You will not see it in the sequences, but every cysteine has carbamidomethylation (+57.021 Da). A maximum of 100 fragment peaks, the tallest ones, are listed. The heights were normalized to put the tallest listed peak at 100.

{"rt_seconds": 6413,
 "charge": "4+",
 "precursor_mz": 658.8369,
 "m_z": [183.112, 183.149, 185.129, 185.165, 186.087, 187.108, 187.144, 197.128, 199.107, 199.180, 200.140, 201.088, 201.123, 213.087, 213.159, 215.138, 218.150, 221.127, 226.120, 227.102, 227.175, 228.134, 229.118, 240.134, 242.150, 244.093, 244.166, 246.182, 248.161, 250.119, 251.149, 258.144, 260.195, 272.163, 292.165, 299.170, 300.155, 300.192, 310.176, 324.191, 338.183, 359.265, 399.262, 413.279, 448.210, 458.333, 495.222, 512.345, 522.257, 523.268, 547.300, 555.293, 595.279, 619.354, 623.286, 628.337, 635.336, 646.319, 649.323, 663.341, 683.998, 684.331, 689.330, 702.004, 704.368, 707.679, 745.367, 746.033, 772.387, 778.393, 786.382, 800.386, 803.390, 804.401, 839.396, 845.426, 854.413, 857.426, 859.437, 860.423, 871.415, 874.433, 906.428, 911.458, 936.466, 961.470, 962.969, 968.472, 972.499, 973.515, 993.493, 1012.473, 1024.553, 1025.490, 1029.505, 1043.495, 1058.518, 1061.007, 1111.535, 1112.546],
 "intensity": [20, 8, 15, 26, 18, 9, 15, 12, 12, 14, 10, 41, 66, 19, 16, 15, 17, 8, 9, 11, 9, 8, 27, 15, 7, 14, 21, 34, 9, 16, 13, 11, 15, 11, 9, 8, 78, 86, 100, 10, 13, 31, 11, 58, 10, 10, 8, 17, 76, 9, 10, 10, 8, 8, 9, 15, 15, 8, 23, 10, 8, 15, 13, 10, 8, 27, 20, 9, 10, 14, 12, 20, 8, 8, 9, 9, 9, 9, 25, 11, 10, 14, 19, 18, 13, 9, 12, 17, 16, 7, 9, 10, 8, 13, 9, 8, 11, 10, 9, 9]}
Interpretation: VAEVLANGGHDVTM[Oxidation]IHLSHLPDYK
Reliability: firm
Modified residues: oxidation on M14
Elemental formula: C116H182N32O36S
Monoisotopic mass: 2631.3115 Da
Matched intensity: 32%
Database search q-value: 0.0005
Neutral mass: 2631.318 Da
Fragment annotation:
- 310.176: y2
- 522.257: y4
- 635.336: y5
- 772.387: y6
- 859.437: y7
- 972.499: y8
- 555.293: y9²⁺
- 911.458: y15²⁺
- 968.472: y17²⁺
- 1025.490: y18²⁺
- 683.998: y18³⁺
- 1061.007: y19²⁺
- 707.679: y19³⁺
- 745.367: y20³⁺
- 778.393: y21³⁺
- 300.155: b3
- 704.368: b20³⁺
- 292.165: y2-H2O
- 936.466: y17-CH4SO²⁺
- 993.493: y18-CH4SO²⁺
- 272.163: a3
- 299.170: LAN internal
- 338.183: HLS internal
- 684.331: y18³⁺ M+1

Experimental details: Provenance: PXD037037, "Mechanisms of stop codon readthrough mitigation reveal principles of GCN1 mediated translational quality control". Organisms in this study: Caenorhabditis elegans and Homo sapiens. The proteins were cleaved with trypsin. Mass spectrometer Q Exactive HF, fragmentation HCD.